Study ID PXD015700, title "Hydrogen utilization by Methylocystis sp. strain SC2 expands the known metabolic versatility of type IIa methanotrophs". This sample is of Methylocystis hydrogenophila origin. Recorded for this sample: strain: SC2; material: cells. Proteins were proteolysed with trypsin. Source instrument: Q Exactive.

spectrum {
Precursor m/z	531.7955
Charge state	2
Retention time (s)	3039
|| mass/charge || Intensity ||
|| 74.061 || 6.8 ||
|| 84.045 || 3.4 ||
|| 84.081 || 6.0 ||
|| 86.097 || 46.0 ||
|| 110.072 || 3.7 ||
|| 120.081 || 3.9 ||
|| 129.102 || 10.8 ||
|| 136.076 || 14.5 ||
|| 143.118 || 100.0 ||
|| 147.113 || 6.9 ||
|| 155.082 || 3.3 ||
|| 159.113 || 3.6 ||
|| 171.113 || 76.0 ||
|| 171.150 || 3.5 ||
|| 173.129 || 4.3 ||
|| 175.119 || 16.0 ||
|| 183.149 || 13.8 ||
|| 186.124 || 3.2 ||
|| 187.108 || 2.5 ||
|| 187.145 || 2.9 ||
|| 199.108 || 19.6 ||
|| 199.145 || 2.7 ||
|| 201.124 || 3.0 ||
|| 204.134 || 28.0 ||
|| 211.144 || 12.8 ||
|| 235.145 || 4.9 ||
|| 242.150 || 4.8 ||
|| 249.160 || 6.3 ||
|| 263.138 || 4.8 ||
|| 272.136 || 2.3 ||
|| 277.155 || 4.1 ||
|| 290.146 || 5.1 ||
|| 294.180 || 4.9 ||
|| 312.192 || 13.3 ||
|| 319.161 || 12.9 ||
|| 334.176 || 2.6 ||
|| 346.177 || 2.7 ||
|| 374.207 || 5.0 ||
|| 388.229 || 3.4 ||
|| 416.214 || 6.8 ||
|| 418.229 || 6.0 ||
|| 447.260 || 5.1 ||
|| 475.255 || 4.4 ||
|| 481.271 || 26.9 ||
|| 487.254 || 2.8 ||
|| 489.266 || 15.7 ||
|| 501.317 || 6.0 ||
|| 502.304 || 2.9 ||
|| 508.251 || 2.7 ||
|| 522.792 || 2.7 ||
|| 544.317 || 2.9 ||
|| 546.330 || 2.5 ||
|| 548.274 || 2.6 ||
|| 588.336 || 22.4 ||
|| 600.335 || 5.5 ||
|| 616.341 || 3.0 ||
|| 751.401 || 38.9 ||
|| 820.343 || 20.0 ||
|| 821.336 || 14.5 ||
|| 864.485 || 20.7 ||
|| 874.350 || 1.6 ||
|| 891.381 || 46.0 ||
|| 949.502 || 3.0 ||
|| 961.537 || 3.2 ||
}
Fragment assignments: 147.11 is y1 | 204.13 is y2 | 319.16 is y3 | 418.23 is y4 | 489.27 is y5 | 588.34 is y6 | 751.40 is y7 | 864.49 is y8 | 961.54 is y9 | 481.27 is y9++ | 199.11 is b2 | 312.19 is b3 | 475.26 is b4 | 129.10 is y1-H2O | 186.12 is y2-H2O | 187.11 is y2-NH3 | 294.18 is b3-H2O | 74.06 is a1 | 171.11 is a2 | 447.26 is a4 | 522.79 is p-H2O++ | 183.15 is int. PL-CO | 211.14 is int. PL | 235.15 is int. YV-CO | 249.16 is int. LY-CO | 263.14 is int. YV | 277.16 is int. LY | 334.18 is int. YVA | 374.21 is int. PLY | 544.32 is int. PLYVA | 84.08 is immonium K-NH3 | 86.10 is immonium L/I | 136.08 is immonium Y
Sequence: TPLYVAVDGK
Reliability: 99%
Mods: none; Monoisotopic mass: 1061.5757 Da; Precursor mass error: +0.7 ppm; Matched intensity: 61%; Cleavages seen: 9 of 9; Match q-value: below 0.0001; Observed mass: 1061.576 Da